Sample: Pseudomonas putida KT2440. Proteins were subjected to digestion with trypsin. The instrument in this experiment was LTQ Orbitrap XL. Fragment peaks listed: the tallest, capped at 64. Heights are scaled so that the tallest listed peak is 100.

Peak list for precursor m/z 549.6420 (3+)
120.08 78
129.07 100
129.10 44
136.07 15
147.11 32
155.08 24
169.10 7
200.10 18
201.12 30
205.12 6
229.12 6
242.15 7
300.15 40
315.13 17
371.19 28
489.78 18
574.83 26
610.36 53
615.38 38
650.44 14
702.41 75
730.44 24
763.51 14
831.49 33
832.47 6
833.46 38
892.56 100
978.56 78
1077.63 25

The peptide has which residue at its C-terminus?
That is lysine (K).

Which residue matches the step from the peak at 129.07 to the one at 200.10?
The separation is 71.03, consistent with alanine (A) at residue mass 71.04.

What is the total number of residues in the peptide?
It contains 17 residues.

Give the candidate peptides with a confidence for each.
GAADIAAVFTGDKGLIK, very high

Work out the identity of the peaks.
F immonium (120.08) | b2 (129.07) | y1-H2O (129.10) | y1 (147.11) | b3 (200.10) | DI-CO internal (201.12) | DI internal (229.12) | AAV internal (242.15) | ADI internal (300.15) | b4 (315.13) | AADI internal (371.19) | y9 2+ (489.78) | y11 2+ (574.83) | y12 2+ (610.36) | y7 (730.44) | y8 (831.49) | y9 (978.56) | y10 (1077.63)

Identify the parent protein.
Flagellar hook-associated protein 2 (fliD, Q88ES7), residues 353 to 369.

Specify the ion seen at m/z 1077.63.
Identity of m/z 1077.63: y10 - the last 10 residues (VFTGDKGLIK), charge 1+.